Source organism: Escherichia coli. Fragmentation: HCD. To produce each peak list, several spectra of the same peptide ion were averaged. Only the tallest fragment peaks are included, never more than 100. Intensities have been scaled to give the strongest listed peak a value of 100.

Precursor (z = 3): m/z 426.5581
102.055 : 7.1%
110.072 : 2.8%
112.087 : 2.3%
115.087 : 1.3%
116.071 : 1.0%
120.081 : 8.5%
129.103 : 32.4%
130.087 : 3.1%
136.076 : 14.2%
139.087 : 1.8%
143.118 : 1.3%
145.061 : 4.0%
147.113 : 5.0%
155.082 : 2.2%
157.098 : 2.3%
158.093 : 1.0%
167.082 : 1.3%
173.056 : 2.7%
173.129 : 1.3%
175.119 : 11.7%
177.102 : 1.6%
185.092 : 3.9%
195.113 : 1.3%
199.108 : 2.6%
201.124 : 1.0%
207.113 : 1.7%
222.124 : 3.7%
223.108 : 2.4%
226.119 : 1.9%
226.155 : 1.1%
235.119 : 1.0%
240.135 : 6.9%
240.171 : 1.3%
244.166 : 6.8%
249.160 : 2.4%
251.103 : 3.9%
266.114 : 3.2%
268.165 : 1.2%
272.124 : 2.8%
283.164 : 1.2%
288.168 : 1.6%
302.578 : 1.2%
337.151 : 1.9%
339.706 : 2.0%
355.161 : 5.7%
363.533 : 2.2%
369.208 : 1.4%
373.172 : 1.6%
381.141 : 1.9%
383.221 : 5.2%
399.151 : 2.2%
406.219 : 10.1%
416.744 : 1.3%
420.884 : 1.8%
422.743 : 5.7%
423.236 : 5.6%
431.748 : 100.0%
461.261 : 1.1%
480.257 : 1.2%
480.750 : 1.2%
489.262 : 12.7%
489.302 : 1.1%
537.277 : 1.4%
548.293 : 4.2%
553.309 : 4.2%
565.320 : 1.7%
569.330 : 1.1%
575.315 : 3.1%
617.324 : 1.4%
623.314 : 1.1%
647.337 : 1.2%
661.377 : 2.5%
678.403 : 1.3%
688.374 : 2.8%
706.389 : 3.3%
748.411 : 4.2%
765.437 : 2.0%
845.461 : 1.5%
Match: [Carbamyl]-EKDPSLSFRR
P(correct): 98%
Calculated mass: 1276.6524 Da
Intensity explained: 59%
Organism: Escherichia coli
Residues the ladder does not order: S7-R9
Labelled peaks:
175.119 y1
565.320 y4
283.164 y4(2+)
678.403 y5
339.706 y5(2+)
765.437 y6
383.221 y6(2+)
431.748 y7(2+)
288.168 y7(3+)
489.262 y8(2+)
553.309 y9(2+)
369.208 y9(3+)
173.056 b1
158.093 y1-17
461.261 y3-17
548.293 y4-17
661.377 y5-17
748.411 y6-17
845.461 y7-17
422.743 y7-18(2+)
423.236 y7-17(2+)
480.257 y8-18(2+)
480.750 y8-17(2+)
399.151 b3-17
145.061 a1
420.884 precursor-17(3+)
157.098 internal PS-28
167.082 internal PS-18
173.129 internal SL-28
185.092 internal PS
201.124 internal SL
688.374 internal PSLSFR
102.055 immonium E
112.087 immonium R-17
120.081 immonium F